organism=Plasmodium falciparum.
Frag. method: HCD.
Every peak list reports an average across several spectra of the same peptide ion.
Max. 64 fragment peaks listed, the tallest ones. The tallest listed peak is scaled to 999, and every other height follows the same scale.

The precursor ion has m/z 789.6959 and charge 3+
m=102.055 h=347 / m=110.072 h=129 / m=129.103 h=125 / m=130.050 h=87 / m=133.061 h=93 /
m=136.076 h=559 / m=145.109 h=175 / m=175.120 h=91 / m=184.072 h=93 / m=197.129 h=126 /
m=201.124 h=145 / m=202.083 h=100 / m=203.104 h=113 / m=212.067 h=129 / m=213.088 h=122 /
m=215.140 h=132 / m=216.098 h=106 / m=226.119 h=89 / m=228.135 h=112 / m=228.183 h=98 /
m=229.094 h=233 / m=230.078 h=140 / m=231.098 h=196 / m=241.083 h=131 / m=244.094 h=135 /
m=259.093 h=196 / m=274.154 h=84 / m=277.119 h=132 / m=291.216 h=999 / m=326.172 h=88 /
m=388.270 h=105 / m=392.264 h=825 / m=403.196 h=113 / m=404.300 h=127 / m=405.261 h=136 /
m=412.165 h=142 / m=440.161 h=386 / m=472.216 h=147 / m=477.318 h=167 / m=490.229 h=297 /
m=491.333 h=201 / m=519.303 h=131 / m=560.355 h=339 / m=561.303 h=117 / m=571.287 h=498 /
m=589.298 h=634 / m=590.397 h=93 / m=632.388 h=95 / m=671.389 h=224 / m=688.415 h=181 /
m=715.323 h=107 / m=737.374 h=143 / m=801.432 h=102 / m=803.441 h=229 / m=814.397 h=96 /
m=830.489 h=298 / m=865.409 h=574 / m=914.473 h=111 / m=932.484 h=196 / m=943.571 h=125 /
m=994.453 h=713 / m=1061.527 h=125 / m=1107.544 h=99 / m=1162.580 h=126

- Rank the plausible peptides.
  (itraq4)-EESVFEELTEEDQS(ph)VTK(itraq4), secure

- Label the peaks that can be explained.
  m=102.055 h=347 [imm. E] / m=110.072 h=129 [unknown] / m=129.103 h=125 [unknown] / m=130.050 h=87 [unknown] / m=133.061 h=93 [unknown] /
m=136.076 h=559 [unknown] / m=145.109 h=175 [whole tag] / m=175.120 h=91 [unknown] / m=184.072 h=93 [unknown] / m=197.129 h=126 [internal-LT-H2O] /
m=201.124 h=145 [internal-VT] / m=202.083 h=100 [unknown] / m=203.104 h=113 [internal-TE-CO] / m=212.067 h=129 [unknown] / m=213.088 h=122 [internal-TE-H2O] /
m=215.140 h=132 [internal-LT] / m=216.098 h=106 [internal-DQ-CO] / m=226.119 h=89 [unknown] / m=228.135 h=112 [unknown] / m=228.183 h=98 [unknown] /
m=229.094 h=233 [unknown] / m=230.078 h=140 [unknown] / m=231.098 h=196 [internal-TE] / m=241.083 h=131 [internal-EE-H2O] / m=244.094 h=135 [internal-DQ] /
m=259.093 h=196 [internal-EE] / m=274.154 h=84 [b1] / m=277.119 h=132 [internal-FE] / m=291.216 h=999 [y1] / m=326.172 h=88 [unknown] /
m=388.270 h=105 [unknown] / m=392.264 h=825 [y2] / m=403.196 h=113 [b2] / m=404.300 h=127 [unknown] / m=405.261 h=136 [unknown] /
m=412.165 h=142 [unknown] / m=440.161 h=386 [unknown] / m=472.216 h=147 [b3-H2O] / m=477.318 h=167 [unknown] / m=490.229 h=297 [b3] /
m=491.333 h=201 [y3] / m=519.303 h=131 [unknown] / m=560.355 h=339 [y4-H3PO4] / m=561.303 h=117 [a4] / m=571.287 h=498 [b4-H2O] /
m=589.298 h=634 [b4] / m=590.397 h=93 [unknown] / m=632.388 h=95 [unknown] / m=671.389 h=224 [unknown] / m=688.415 h=181 [y5-H3PO4] /
m=715.323 h=107 [unknown] / m=737.374 h=143 [unknown] / m=801.432 h=102 [unknown] / m=803.441 h=229 [y6-H3PO4] / m=814.397 h=96 [unknown] /
m=830.489 h=298 [unknown] / m=865.409 h=574 [b6] / m=914.473 h=111 [unknown] / m=932.484 h=196 [y7-H3PO4] / m=943.571 h=125 [unknown] /
m=994.453 h=713 [b7] / m=1061.527 h=125 [y8-H3PO4] / m=1107.544 h=99 [b8] / m=1162.580 h=126 [y9-H3PO4]

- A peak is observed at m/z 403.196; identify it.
  The m/z 403.196 peak is b2, meaning the first 2 residues (EE), charge 1+.

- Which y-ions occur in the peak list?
  y1, y2 and y3.